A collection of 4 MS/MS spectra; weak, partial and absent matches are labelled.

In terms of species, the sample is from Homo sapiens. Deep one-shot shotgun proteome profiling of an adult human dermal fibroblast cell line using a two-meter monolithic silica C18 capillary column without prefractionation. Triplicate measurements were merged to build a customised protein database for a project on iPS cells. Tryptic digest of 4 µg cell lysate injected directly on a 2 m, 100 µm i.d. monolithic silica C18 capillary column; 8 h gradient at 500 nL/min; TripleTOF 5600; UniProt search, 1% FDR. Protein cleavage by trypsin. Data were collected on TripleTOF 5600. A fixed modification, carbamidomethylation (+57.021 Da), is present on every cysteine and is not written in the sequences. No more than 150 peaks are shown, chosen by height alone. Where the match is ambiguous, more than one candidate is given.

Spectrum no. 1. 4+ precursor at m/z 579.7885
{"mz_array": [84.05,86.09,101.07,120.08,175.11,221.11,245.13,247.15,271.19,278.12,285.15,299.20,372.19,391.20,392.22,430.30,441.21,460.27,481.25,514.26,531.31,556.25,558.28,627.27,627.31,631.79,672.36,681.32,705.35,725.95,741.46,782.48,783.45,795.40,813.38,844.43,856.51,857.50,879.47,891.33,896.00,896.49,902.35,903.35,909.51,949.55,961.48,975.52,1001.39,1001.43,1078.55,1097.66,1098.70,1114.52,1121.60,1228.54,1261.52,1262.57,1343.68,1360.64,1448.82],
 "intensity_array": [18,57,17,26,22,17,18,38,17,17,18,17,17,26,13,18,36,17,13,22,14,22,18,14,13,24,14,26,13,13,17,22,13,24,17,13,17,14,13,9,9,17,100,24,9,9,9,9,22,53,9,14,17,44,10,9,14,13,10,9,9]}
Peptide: NYLPAINGIVFLVDCADHER, 0.90
Neutral mass: 2315.125 Da
Peak identities: 902.35 y7, 86.09 immonium L/I, 1001.43 y8, 1114.52 y9, 441.21 y3, 391.20 b3, 120.08 immonium F, 903.35 y7+i, 556.25 y4, 84.05 immonium E-H2O, 221.11 y3^2, 278.12 b2, 672.36 b6, 1360.64 y11

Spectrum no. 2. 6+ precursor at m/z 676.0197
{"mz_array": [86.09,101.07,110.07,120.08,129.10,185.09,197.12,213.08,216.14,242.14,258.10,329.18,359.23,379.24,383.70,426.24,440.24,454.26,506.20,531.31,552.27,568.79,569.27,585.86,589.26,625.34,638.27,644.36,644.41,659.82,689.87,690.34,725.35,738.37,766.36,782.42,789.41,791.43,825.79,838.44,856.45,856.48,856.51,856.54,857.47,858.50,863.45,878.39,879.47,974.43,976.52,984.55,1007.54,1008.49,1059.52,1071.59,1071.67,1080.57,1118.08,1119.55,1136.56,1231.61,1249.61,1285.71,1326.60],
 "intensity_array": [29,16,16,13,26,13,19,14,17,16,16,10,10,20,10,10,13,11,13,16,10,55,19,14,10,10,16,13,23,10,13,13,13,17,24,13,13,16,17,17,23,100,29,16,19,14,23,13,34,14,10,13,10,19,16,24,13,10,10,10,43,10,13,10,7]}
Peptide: KLHEEEIQELQAQIQEQHVQIDVDVSKPDLTAALR, 0.60 / another sequence or form, 0.40
Neutral mass: 4050.075 Da
Peak identities: 856.48 y8, 568.79 b9^2, 1136.56 b9, 879.47 b7, 86.09 immonium L/I, 766.36 b6, 644.41 y6, 825.79 y22^3, 101.07 immonium Q, 110.07 immonium H, 585.86 y11^2, 440.24 b7^2, 1119.55 b9-NH3, 1285.71 y12, 1007.54 b8, 383.70 b6^2

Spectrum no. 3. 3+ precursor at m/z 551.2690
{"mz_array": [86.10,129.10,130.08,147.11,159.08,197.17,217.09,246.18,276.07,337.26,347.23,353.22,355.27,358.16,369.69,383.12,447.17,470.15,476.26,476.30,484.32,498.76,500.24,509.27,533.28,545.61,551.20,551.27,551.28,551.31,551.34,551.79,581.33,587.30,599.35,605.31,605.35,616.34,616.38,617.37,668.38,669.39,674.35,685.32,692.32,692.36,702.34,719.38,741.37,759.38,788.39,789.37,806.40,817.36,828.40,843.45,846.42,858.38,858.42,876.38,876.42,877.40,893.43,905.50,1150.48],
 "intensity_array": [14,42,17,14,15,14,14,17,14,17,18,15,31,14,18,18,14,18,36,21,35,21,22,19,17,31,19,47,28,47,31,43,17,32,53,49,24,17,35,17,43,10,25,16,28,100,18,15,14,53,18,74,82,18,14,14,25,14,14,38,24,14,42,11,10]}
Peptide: KIIEDCSNSEETVK, 0.95
Neutral mass: 1650.785 Da
Peak identities: 692.36 y6, 806.40 y7, 789.37 y7-NH3, 599.35 b5, 759.38 b6, 605.31 y5, 551.27 precursor^3, 129.10 y1-H2O, 893.43 y8, 476.26 y4, 484.32 b4, 587.30 y5-H2O, 355.27 b3, 846.42 b7, 674.35 y6-H2O, 347.23 y3, 788.39 y7-H2O, 130.08 y1-NH3, 246.18 y2, 337.26 b3-H2O, 581.33 b5-H2O, 86.10 immonium L/I, 358.16 IED internal, 741.37 b6-H2O, 828.40 b7-H2O, 1150.48 y10-H2O

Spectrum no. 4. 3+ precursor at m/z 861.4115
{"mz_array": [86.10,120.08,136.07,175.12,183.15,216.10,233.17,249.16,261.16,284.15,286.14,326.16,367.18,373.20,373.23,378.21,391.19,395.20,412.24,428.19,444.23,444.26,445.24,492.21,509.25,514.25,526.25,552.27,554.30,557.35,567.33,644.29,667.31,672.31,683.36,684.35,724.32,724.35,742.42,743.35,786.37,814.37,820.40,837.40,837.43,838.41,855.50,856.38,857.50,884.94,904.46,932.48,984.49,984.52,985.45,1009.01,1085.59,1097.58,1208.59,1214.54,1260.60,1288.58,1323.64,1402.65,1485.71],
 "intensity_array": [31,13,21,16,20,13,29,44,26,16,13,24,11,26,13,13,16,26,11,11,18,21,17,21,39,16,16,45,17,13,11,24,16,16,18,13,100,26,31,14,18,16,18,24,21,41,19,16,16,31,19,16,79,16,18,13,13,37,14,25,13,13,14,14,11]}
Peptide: LFEYGGFPPEANYLFLGDYVDR, 0.90
Neutral mass: 2581.213 Da
Peak identities: 724.32 y6, 984.49 y8, 552.27 y4, 1097.58 y9, 86.10 immonium L/I, 884.94 y15^2, 233.17 a2, 261.16 b2, 837.40 y7, 820.40 y7-NH3, 667.31 b6, 175.12 y1, 814.37 b7, 120.08 immonium F